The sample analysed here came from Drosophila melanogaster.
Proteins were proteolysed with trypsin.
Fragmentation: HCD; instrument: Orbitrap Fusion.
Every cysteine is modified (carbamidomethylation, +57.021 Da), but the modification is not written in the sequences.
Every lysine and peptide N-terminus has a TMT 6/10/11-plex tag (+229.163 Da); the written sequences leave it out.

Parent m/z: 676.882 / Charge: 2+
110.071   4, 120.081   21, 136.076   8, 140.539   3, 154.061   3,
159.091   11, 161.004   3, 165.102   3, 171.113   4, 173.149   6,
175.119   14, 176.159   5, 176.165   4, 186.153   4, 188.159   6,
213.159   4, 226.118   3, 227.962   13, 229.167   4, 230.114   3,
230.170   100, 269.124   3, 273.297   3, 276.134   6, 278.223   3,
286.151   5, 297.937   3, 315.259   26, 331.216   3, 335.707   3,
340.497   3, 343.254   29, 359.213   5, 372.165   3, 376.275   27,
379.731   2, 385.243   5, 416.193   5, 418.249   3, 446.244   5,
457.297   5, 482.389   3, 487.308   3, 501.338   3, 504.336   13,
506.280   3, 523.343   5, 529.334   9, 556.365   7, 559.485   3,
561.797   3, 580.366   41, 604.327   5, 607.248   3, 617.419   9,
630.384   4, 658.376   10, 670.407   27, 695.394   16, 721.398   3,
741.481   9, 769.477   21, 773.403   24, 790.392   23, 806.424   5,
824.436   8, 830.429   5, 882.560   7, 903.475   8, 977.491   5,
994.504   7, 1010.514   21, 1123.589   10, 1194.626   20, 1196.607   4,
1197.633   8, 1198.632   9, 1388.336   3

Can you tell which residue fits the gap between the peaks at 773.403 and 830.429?
Observed 57.026, residue mass 57.021, matched to glycine (G).

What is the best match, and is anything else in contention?
LWEDGFK [firm, 99%]

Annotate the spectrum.
120.081 is imm. F, 159.091 is imm. W, 230.170 is intact tag, 315.259 is a1, 343.254 is b1, 376.275 is y1, 501.338 is a2, 523.343 is y2, 529.334 is b2, 580.366 is y3, 630.384 is a3, 658.376 is b3, 695.394 is y4, 773.403 is b4, 806.424 is y5-H2O, 824.436 is y5, 830.429 is b5, 977.491 is b6, 1010.514 is y6